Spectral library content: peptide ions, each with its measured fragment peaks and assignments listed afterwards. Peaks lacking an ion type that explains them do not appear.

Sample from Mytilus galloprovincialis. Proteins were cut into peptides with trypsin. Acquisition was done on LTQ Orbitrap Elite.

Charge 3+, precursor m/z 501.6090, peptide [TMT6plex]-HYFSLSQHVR
175.119  270 [y1]
230.170  759 [cleaved tag]
539.304  260 [y4]
609.309  202 [y5-NH3]
626.336  1000 [y5]
649.372  284 [a3]
659.355  377 [b3-H2O]
677.367  511 [b3]
739.421  157 [y6]
746.387  356 [b4-H2O]
764.398  420 [b4]
Posterior probability: 0.95